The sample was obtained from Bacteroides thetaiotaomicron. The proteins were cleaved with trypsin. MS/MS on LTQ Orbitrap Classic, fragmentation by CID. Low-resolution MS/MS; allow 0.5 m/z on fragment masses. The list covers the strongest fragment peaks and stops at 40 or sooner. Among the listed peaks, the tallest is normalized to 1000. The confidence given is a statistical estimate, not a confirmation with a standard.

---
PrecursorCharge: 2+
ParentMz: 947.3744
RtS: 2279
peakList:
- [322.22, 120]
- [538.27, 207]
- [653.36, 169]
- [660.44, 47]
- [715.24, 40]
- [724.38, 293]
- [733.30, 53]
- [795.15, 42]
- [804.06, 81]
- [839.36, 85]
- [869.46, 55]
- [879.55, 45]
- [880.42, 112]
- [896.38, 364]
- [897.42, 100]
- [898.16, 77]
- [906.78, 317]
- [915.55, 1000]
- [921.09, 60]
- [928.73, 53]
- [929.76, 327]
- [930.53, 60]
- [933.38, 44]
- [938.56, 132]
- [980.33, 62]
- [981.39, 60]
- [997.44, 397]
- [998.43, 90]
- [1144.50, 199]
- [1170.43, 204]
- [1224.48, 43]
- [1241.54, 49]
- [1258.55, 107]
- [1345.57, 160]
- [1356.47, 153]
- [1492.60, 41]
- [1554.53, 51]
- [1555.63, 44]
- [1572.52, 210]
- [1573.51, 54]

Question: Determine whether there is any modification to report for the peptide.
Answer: Yes - oxidation on M5 and oxidation on M16.

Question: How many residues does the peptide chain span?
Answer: It has 17 residues.

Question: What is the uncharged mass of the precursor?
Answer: Evaluating 2 × (m/z − 1.00728) gives 1892.734 Da.

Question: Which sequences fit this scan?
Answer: VGMNM(ox)SNFTGDADTDM(ox)R (0.90); VGM(ox)NMSNFTGDADTDM(ox)R (0.10)

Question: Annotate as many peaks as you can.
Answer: 322.22 (y2); 538.27 (y4); 653.36 (y5); 724.38 (y6); 839.36 (y7); 896.38 (y8); 997.44 (y9); 1144.50 (y10); 1258.55 (y11); 1345.57 (y12); 1492.60 (y13); 804.06 (y14(2+)); 898.16 (y16(2+)); 897.42 (b8); 1170.43 (b11); 1356.47 (b13); 1572.52 (b15); 733.30 (b7-NH3); 880.42 (b8-NH3); 1224.48 (b12-NH3); 1554.53 (b15-H2O); 938.56 (precursor-H2O(2+)); 1573.51 (b15 isotope)

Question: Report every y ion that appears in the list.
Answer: y2, y4, y5, y6, y7, y8, y9, y10, y11, y12, y13, y14 and y16.

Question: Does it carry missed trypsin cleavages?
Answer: Missed cleavages: none.

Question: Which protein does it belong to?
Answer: Outer membrane protein beta-barrel domain-containing protein (BatF92_03890, A0A139KQF9), residues 30 to 46; the same sequence is also encoded elsewhere (other genes: 4).

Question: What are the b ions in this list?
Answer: b8, b11, b13 and b15.